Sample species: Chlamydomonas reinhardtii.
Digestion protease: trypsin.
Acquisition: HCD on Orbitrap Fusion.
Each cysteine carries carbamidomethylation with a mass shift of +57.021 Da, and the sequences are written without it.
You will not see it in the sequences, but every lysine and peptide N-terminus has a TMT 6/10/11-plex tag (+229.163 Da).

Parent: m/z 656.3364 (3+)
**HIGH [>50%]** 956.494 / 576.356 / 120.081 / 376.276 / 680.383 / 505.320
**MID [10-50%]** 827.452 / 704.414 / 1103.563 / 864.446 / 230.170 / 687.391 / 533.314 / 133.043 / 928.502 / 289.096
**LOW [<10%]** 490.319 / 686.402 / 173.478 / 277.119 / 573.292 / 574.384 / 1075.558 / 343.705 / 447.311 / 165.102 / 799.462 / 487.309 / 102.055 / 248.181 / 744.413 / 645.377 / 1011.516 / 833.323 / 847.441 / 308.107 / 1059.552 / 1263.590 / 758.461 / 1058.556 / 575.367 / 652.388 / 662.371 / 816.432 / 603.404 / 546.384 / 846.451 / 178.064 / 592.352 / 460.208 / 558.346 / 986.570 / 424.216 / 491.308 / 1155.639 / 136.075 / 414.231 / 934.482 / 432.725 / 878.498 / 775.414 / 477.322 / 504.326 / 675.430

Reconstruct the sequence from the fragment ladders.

Taking the precursor at m/z 656.3364 with its charge of 3+, we get a neutral mass of 1965.987 Da.

The y series goes from the C-terminus, and its starting value is water plus a proton (19.018):
y1 376.276: +357.258 = K(+229.16)
y2 505.320: +129.044 = E
y3 576.356: +71.036 = A
y4 704.414: +128.058 = Q
y5 864.446: +160.032 = C(+57.02)
y6 1011.516: +147.070 = F
The last y ion falls 955.48 short of MH+, which corresponds to a gap that this step does not resolve

b ladder from the N-terminus, baseline proton = 1.007:
b 533.314: +532.307 = a gap that may be M(+15.99) + R, after taking off the terminal +229.16 (this step gives no order)
b 680.383: +147.069 = F
b 827.452: +147.069 = F
b 956.494: +129.042 = E
b 1103.563: +147.069 = F
b 1263.590: +160.027 = C(+57.02)

Reading, N- to C-terminus: [gap 532.307]FFEFCQAEK (unresolved stretches are given as masses).

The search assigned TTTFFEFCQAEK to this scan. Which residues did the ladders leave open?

532.307: (tmt)-TTT, 532.306 by calculation
Total: 1965.991 Da calculated, 1965.987 Da from the precursor.

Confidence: confident, 99%
Peak identities: [(376.28, "y1 +K"), (505.32, "y2 +E"), (576.36, "y3 +A"), (704.41, "y4 +Q"), (864.45, "y5 +C"), (432.73, "y5++"), (1011.52, "y6 +F"), (533.31, "b3 +TTT"), (680.38, "b4 +F"), (827.45, "b5 +F"), (956.49, "b6 +E"), (1103.56, "b7 +F"), (1263.59, "b8 +C"), (487.31, "y2-H2O"), (558.35, "y3-H2O"), (686.40, "y4-H2O"), (687.39, "y4-NH3"), (343.71, "y4-H2O++"), (424.22, "y5-NH3++"), (662.37, "b4-H2O"), (652.39, "a4"), (799.46, "a5"), (928.50, "a6"), (277.12, "int FE"), (289.10, "int CQ"), (308.11, "int FC"), (102.06, "immonium E"), (120.08, "immonium F"), (133.04, "immonium C(cam)"), (230.17, "cleaved tag")]
Probable co-eluting peptide: VSAASLLDVSTTTDK/3 at m/z 656.04, with y3 592.35, b5 645.38, b6 758.46, b8 986.57